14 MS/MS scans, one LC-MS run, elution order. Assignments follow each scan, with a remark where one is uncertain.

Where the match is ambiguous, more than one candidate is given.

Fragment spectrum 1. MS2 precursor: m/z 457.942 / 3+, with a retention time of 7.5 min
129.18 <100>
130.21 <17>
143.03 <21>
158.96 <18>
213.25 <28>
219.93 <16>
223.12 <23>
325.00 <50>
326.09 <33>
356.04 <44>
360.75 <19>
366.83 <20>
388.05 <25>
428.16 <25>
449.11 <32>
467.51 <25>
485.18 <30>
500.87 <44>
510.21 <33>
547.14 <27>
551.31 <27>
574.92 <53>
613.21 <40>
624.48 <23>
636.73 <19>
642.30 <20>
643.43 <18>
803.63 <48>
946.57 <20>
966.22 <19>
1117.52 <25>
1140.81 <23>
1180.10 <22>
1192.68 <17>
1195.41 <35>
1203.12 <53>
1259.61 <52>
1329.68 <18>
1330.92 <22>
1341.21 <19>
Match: no peptide assigned

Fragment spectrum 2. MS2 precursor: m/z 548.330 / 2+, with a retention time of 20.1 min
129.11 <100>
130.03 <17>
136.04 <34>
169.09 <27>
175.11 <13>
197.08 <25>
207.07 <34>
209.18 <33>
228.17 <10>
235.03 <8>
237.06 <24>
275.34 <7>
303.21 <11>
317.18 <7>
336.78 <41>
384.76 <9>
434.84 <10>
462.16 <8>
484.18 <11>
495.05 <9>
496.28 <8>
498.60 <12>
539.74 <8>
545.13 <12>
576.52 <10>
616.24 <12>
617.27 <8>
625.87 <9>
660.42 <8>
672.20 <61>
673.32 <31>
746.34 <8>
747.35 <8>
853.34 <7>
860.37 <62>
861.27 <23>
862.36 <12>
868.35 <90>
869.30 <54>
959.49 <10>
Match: KVPVPIGTER (90%)
Modifications: none; Explained intensity: 38%; Order not shown by the fragments: P3-V4, P5-I6, G7-E9
Fragment annotation:
175.11 → y1
462.16 → y4
672.20 → y6
336.78 → y6++
868.35 → y8
434.84 → y8++
484.18 → y9++
228.17 → b2
616.24 → b6-H2O
673.32 → y6 M+1
869.30 → y8 M+1

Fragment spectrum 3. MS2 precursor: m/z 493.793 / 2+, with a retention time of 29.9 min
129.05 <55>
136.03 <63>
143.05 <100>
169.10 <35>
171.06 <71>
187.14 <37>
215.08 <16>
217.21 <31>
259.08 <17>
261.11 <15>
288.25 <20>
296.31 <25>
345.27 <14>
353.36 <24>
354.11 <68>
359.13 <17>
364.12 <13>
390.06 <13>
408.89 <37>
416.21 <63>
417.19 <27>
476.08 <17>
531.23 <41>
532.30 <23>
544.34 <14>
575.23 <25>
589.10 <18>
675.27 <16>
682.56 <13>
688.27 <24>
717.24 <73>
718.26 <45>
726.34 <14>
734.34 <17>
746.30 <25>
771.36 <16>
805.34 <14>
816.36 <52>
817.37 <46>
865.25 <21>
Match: AVVWDLRK (80%)
Fragment annotation:
416.21 → y3
531.23 → y4
717.24 → y5
359.13 → y5++
816.36 → y6
408.89 → y6++
171.06 → b2
129.05 → y1-H2O
143.05 → a2

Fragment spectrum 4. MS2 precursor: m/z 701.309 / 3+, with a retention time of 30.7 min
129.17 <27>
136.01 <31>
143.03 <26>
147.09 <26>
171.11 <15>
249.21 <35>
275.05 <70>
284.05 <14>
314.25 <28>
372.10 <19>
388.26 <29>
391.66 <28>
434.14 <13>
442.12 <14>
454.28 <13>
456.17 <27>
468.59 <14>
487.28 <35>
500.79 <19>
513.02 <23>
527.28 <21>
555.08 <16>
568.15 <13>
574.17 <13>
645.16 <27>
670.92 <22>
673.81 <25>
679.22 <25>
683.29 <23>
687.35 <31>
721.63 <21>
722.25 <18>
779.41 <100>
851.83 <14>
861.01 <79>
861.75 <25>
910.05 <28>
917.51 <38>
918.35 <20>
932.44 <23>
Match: no peptide assigned

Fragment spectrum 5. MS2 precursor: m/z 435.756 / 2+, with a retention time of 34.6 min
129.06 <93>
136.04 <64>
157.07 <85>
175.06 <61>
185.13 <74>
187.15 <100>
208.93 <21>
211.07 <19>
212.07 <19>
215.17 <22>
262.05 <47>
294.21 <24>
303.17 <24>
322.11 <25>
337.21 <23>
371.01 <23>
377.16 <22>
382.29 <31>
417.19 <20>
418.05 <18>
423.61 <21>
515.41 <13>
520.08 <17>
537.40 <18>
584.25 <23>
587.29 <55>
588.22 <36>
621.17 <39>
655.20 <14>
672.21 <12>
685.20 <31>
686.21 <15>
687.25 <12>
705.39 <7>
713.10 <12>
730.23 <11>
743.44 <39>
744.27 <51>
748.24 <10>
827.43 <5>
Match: AIVPLDSR (80%)
Fragment annotation:
175.06 → y1
262.05 → y2
377.16 → y3
587.29 → y5
294.21 → y5++
185.13 → b2
157.07 → a2

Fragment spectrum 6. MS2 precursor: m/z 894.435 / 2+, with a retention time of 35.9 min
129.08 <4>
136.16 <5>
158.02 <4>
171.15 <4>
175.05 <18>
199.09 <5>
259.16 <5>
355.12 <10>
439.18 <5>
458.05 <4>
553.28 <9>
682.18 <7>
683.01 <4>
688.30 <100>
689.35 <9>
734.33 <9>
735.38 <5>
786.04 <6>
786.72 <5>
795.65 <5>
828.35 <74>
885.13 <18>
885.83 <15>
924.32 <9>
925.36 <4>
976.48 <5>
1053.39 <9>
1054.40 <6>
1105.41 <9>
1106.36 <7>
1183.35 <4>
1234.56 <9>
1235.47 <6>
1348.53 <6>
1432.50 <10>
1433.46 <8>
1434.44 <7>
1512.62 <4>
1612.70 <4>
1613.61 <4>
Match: no peptide assigned

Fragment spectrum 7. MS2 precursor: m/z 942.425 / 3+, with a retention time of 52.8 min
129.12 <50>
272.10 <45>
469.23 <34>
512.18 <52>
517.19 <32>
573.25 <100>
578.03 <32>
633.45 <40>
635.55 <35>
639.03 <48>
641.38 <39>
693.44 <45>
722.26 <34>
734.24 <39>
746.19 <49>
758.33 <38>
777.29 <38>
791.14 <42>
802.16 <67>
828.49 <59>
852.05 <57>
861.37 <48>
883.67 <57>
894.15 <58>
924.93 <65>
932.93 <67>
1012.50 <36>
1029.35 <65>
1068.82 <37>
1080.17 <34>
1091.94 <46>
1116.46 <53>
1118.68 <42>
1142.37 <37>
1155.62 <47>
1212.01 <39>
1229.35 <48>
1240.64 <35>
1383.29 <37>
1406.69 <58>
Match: unassigned

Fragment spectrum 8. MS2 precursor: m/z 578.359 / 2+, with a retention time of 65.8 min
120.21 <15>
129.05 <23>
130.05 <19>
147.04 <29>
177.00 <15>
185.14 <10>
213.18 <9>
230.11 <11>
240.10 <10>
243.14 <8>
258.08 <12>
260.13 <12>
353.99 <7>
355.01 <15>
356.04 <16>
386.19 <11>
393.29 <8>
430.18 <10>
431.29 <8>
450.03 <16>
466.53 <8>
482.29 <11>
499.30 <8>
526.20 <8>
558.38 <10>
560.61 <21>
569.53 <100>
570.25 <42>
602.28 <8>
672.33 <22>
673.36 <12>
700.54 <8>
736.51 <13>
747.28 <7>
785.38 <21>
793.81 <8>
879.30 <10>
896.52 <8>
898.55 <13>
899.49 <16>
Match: QKIIDAQVIK (95%)
Modifications: none; Explained intensity: 44%; Order not shown by the fragments: Q1-K2, A6-V8
Fragment annotation:
147.04 → y1
260.13 → y2
558.38 → y5
673.36 → y6
899.49 → y8
896.52 → b8
129.05 → y1-H2O
243.14 → y2-NH3
240.10 → b2-NH3
569.53 → prec-H2O++
570.25 → prec-NH3++

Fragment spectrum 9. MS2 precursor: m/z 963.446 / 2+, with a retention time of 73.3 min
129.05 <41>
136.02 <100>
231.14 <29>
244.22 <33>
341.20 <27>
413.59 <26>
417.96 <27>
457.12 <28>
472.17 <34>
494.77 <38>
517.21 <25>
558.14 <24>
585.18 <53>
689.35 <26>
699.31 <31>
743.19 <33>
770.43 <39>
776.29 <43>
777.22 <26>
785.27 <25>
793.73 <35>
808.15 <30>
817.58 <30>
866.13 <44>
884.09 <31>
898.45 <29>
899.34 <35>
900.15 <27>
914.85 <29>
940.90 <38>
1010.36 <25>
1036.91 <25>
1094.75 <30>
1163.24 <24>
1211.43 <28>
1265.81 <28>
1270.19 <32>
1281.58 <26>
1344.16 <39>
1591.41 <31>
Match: no confident match

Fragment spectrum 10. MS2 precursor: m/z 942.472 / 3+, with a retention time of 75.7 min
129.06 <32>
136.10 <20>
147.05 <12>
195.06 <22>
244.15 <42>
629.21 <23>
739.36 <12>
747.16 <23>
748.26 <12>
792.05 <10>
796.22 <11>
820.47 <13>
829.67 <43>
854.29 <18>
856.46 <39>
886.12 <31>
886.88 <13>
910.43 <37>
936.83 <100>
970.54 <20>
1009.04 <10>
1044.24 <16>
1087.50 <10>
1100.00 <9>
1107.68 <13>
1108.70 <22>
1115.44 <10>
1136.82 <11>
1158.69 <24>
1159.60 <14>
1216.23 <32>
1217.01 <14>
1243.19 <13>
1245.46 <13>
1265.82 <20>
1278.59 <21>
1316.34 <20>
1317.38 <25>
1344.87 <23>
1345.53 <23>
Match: unknown

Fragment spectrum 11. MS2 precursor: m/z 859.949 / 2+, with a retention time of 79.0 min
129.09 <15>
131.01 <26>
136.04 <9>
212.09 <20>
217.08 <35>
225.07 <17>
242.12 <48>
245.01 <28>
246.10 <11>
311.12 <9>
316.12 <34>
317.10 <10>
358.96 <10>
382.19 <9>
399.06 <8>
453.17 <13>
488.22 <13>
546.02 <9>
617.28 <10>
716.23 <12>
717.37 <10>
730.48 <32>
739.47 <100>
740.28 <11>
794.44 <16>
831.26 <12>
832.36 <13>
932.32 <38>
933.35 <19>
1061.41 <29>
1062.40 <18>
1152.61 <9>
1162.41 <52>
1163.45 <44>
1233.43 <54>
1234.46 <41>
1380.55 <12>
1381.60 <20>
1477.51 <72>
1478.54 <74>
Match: unidentified

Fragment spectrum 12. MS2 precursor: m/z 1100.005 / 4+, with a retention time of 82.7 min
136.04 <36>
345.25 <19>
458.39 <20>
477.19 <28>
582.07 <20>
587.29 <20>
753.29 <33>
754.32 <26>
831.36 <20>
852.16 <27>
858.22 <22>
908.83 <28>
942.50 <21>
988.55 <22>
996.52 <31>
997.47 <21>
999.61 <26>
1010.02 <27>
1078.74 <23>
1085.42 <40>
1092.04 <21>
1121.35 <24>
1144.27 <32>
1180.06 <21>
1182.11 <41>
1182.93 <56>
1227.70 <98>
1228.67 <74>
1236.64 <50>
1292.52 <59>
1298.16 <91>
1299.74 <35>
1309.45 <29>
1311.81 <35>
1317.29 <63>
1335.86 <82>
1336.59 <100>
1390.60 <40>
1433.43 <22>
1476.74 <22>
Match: unknown

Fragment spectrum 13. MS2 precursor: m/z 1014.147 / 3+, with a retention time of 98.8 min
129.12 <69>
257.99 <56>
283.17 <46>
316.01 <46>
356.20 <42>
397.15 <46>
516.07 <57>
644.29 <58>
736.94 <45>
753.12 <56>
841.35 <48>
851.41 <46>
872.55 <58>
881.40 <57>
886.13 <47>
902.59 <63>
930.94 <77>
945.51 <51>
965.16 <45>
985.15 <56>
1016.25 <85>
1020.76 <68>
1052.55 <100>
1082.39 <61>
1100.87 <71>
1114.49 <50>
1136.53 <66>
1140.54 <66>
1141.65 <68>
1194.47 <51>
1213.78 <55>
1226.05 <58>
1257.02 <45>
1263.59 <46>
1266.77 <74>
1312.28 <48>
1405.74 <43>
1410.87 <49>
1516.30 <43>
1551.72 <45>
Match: no reliable match

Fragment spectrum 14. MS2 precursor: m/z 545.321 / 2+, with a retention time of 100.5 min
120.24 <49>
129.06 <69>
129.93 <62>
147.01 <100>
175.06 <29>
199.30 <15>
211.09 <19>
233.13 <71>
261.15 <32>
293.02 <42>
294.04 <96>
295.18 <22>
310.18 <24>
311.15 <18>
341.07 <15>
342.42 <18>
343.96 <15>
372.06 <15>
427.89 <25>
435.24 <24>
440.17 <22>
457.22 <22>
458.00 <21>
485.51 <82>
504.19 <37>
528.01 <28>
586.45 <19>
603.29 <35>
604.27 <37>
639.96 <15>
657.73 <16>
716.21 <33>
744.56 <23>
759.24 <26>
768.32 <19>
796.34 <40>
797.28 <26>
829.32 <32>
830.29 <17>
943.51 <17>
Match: no reliable match

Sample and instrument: Taxonomy: Xenopus laevis. Sample conditions: material: egg extract; extract: biotinylated H3.3 N-terminal tail peptide pull-down, streptavidin beads. Cleavage enzyme: trypsin. For these measurements the instrument was Orbitrap Fusion and fragmentation was done by HCD. Fragment masses are of low resolution, good to about 0.5 m/z.